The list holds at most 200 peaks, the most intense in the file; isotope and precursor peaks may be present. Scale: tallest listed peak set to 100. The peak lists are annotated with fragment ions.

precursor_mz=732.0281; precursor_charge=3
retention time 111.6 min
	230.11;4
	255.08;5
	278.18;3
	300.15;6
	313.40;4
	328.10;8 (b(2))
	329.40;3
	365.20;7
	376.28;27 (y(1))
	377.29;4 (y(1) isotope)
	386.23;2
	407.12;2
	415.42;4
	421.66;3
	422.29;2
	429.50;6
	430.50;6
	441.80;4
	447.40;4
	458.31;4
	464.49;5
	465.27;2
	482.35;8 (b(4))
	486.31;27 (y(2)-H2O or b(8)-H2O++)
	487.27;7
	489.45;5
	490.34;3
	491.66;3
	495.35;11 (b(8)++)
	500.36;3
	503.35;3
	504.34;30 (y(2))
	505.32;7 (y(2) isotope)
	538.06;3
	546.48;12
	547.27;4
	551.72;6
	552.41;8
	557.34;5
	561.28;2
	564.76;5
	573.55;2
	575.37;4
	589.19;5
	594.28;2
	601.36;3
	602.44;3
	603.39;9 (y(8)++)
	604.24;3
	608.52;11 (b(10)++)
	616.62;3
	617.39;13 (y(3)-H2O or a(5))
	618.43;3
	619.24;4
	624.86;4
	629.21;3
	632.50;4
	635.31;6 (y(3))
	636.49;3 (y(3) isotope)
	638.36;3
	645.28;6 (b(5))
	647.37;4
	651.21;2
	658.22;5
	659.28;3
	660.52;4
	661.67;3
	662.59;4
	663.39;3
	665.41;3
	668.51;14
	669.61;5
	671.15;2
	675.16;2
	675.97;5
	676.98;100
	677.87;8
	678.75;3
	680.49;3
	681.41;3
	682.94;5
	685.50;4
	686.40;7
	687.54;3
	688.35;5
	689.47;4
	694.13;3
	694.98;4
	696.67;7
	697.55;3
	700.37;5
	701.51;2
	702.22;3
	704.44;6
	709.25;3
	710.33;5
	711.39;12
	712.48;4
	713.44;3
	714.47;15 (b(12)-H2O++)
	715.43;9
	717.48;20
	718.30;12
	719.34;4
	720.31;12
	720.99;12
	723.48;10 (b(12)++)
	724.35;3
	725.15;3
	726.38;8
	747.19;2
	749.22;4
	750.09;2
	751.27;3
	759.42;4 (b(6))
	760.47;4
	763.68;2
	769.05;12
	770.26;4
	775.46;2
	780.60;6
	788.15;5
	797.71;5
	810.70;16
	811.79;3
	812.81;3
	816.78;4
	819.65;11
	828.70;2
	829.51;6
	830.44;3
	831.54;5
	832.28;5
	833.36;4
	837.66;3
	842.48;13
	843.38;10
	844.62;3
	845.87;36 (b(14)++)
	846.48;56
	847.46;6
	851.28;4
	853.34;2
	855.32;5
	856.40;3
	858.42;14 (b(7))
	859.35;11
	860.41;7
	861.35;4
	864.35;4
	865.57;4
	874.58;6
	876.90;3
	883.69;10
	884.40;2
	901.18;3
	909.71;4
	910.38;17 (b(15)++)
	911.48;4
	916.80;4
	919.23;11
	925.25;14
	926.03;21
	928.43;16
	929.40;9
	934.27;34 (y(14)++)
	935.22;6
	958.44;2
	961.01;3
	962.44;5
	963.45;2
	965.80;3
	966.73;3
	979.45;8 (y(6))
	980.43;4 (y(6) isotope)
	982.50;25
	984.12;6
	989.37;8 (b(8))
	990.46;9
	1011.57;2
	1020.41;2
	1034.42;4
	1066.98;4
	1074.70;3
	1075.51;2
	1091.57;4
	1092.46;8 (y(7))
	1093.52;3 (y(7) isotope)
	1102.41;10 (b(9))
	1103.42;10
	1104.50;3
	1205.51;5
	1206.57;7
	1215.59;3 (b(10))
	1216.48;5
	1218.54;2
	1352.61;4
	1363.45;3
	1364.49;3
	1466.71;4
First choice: C(nem)VPGYNVMILDDNMQK(tmt), probability 99%
Chemical formula: C92[13C]4H153N22[15N]O29S3 | Calculated monoisotopic mass: 2193.0471 Da | Bonds covered: 12 of 15 | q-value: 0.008 | Protein: Acyl-CoA synthetase short-chain family member 3, mitochondrial (Acss3, Q14DH7) | Measured neutral mass: 2193.062 Da | Order taken from the database: C1-V2, P3-G4

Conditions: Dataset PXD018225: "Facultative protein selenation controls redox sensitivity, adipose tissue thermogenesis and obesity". Organism of origin: Mus musculus. Proteins were cut into peptides with trypsin. Instrument: LTQ Orbitrap Velos, CID. Fragment tolerance: 0.5 m/z.